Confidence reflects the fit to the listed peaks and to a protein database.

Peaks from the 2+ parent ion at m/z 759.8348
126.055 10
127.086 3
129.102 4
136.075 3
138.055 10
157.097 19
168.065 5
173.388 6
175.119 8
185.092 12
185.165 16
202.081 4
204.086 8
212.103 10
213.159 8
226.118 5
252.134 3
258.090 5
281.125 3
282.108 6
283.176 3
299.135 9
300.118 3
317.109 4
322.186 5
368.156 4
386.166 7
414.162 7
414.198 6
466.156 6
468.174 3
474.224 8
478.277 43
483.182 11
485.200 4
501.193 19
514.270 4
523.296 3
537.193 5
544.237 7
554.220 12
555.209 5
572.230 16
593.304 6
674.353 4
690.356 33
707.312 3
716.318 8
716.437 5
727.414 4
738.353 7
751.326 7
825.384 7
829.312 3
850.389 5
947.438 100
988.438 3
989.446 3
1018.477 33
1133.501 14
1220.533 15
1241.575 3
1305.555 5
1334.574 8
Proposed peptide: SPNSDAPC(+57.02)PDGVFR 0.99
Modified residues: carbamidomethylation on C8; Monoisotopic mass: 1517.6569 Da; Error: -1.2 ppm; Bond coverage: 12 of 13; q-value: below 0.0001; Observed mass: 1517.655 Da
Ion assignments: 175.12 -> y1, 322.19 -> y2, 478.28 -> y4, 593.30 -> y5, 690.36 -> y6, 850.39 -> y7, 947.44 -> y8, 474.22 -> y8^2, 1018.48 -> y9, 1133.50 -> y10, 1220.53 -> y11, 1334.57 -> y12, 716.32 -> y13^2, 185.09 -> b2, 299.14 -> b3, 386.17 -> b4, 501.19 -> b5, 572.23 -> b6, 829.31 -> b8, 707.31 -> y13-18^2, 281.13 -> b3-18, 282.11 -> b3-17, 368.16 -> b4-18, 483.18 -> b5-18, 554.22 -> b6-18, 555.21 -> b6-17, 157.10 -> a2, 544.24 -> a6, 751.33 -> prec-17^2, 202.08 -> NS internal, 212.10 -> PN internal, 258.09 -> PC(+57.02) internal, 317.11 -> NSD internal, 414.16 -> PNSD internal, 485.20 -> PNSDA internal

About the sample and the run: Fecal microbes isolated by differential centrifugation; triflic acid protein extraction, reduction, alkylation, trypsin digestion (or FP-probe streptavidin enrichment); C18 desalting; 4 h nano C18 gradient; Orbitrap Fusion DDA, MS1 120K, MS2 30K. Sample details: organism: human gut microbiota; material: fecal microbes (stool). The peptides come from proteins digested with trypsin. Instrument: Orbitrap Fusion; fragmentation: HCD.